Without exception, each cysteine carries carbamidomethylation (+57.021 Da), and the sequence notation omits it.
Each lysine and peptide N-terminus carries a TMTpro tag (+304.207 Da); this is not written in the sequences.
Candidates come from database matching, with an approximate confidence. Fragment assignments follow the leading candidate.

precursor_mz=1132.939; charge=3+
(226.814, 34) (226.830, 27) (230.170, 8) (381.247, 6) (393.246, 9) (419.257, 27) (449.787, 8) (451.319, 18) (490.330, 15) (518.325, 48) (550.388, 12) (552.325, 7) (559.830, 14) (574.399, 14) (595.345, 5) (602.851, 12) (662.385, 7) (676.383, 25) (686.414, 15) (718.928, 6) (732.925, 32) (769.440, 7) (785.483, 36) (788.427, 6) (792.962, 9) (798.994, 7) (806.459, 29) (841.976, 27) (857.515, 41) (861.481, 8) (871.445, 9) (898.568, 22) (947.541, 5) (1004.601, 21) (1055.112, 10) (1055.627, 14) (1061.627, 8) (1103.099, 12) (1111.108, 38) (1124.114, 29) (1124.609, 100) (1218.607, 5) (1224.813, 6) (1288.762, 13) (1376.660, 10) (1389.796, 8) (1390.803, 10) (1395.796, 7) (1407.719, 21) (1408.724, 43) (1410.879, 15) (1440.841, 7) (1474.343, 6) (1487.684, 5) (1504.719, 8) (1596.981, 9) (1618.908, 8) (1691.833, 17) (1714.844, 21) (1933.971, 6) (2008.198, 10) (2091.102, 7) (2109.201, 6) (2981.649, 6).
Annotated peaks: y7 (788.427) | y13 (1376.660) | y14 (1504.719) | y16 (1714.844) | b4++ (552.325) | b5++ (602.851) | b6++ (676.383) | b7++ (732.925) | b8++ (806.459) | b9++ (841.976) | y14-NH3 (1487.684)
Hits:
* DKNHTFLFAPLQGTTAEEVLSAQDR [probable]
Modified residues: only the fixed ones
Molecular formula: C138[13C]14H240N36[15N]4O47
Matched intensity: 18%
From protein: Thiol-disulfide oxidoreductase (yuxK, Q6ML07)
Observed mass: 3395.795 Da
Residues whose order the peaks leave open: D1-H4, P10-L11, G13-E18, V19-R25
Apparently also in the isolation window: NVPAVIYGAVTPTNVSVGEKEIVK (3+), giving y1 (451.319) | b2 (518.325) | y2 (550.388) | b4 (686.414) | b5 (785.483) | b6 (898.568) | b7 (1061.627) | y5 (1224.813) | b10 (1288.762) | b11 (1389.796) | y7 (1410.879) | y9 (1596.981) | y13 (2008.198)

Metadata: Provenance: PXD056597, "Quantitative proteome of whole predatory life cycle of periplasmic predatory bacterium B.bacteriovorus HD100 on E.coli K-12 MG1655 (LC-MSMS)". Species: Bdellovibrio bacteriovorus HD100. Sample conditions: strain: HD100 and K-12 MG1655; material: cell pellet; genotype: wild type; medium: Ca/HEPES buffer. The sample was digested using trypsin. Spectra from Orbitrap Fusion Lumos.